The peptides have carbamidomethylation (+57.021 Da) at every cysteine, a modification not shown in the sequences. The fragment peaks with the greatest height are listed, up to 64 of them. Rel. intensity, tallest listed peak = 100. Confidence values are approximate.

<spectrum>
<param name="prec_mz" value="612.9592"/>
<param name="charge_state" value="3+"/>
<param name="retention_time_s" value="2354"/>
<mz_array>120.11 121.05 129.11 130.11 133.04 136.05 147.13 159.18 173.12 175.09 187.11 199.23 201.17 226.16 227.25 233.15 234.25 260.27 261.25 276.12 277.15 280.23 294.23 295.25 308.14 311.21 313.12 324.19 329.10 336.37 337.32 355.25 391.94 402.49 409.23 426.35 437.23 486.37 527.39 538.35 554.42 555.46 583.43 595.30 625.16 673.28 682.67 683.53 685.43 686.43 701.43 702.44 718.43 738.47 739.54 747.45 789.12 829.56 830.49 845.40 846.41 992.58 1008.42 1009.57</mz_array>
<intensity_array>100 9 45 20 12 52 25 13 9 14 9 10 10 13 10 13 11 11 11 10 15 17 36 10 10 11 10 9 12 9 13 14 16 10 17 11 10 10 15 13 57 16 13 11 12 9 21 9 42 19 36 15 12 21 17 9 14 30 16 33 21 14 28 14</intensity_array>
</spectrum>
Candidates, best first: {"KPQSLFQYCFEDFK": "99%"}
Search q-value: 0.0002 | Protein: Thymidylate synthase (thyA, P57515) | Neutral mass: 1835.856 Da
Peak labels: 120.11 (immonium F), 129.11 (y1-H2O), 136.05 (immonium Y), 147.13 (y1), 226.16 (b2), 277.15 (y2-NH3), 294.23 (y2), 409.23 (y3), 538.35 (y4), 554.42 (b5), 555.46 (b5 M+1), 685.43 (y5), 686.43 (y5 M+1), 701.43 (b6), 702.44 (b6 M+1), 829.56 (b7), 830.49 (b7 M+1), 845.40 (y6), 846.41 (y6 M+1), 992.58 (b8), 1008.42 (y7), 1009.57 (y7 M+1)

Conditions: The sample is from Buchnera aphidicola str. APS (Acyrthosiphon pisum). Experimental condition: strain: APS (symbiont of Acyrthosiphon pisum); material: Buchnera cells isolated from pea aphids; host: Acyrthosiphon pisum line LSR1, 4th instar. Protease used: trypsin. Source instrument: Orbitrap Fusion. Low-resolution MS/MS; allow 0.5 m/z on fragment masses.